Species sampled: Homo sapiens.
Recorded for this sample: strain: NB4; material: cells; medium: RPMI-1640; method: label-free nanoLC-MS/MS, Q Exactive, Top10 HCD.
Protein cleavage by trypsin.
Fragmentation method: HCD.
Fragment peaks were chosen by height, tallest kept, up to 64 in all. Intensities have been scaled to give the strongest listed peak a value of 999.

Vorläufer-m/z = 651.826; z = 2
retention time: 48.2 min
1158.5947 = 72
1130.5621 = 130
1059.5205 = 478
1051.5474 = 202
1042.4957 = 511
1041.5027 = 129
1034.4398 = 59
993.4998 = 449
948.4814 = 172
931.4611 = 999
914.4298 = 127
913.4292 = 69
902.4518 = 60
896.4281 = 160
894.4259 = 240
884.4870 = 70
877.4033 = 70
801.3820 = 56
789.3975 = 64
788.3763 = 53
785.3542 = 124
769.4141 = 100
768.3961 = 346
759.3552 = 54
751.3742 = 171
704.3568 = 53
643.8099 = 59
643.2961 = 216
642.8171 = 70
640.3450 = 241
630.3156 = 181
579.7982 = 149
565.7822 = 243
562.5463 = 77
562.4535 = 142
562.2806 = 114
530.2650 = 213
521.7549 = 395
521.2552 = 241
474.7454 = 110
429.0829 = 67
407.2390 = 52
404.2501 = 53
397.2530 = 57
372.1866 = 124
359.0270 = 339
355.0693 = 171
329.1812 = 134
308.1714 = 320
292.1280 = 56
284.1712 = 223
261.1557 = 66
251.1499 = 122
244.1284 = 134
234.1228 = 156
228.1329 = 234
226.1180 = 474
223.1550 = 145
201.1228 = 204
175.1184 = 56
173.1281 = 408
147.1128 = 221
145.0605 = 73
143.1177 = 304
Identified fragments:
m/z 147.11: y1
m/z 284.17: y2
m/z 397.25: y3
m/z 640.35: y5
m/z 768.40: y6
m/z 931.46: y7
m/z 1059.52: y8
m/z 530.27: y8^2
m/z 1158.59: y9
m/z 579.80: y9^2
m/z 145.06: b1
m/z 244.13: b2
m/z 372.19: b3
m/z 751.37: y6-17
m/z 914.43: y7-17
m/z 1041.50: y8-18
m/z 1042.50: y8-17
m/z 521.26: y8-18^2
m/z 521.75: y8-17^2
m/z 226.12: b2-18
m/z 642.82: p-18^2
m/z 223.16: internal LH-28
m/z 228.13: internal VQ
m/z 251.15: internal LH
m/z 292.13: internal QY
Interpretation: (+43.01)-TVQYQNELHK
Reliability: 0.99
Runners-up: none close
Formula: C56H87N17O19
Calculated mass: 1301.6364 Da
Backbone bonds with an ion: 8 of 9
Taxon: Homo sapiens
Neutral mass: 1301.637 Da